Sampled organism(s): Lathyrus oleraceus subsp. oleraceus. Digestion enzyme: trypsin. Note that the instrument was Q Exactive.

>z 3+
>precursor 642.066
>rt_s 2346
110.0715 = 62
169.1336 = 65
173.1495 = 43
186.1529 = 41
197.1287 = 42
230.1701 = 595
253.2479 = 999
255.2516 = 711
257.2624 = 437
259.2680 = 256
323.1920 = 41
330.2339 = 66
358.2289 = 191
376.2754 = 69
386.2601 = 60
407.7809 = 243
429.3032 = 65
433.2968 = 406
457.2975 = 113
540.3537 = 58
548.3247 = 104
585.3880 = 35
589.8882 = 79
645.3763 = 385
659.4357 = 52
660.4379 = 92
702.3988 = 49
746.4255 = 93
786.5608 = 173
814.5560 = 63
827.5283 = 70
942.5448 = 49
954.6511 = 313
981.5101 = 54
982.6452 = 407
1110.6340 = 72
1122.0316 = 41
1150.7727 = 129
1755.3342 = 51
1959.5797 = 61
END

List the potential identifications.
1. [+229.1629]-QVK[+229.1629]PAPVTPDGK[+229.1629]	almost certain, 99%

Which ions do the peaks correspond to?
230.1701 intact tag | 323.1920 y4^2+ | 330.2339 a1 | 358.2289 b1 | 376.2754 y1 | 407.7809 b3^2+ | 429.3032 a2 | 433.2968 y2 | 457.2975 b2 | 540.3537 b6^2+ | 548.3247 y3 | 589.8882 b7^2+ | 645.3763 y4 | 746.4255 y5 | 786.5608 a3 | 814.5560 b3 | 942.5448 y7 | 954.6511 a5 | 982.6452 b5 | 1110.6340 y9

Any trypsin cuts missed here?
No site was missed.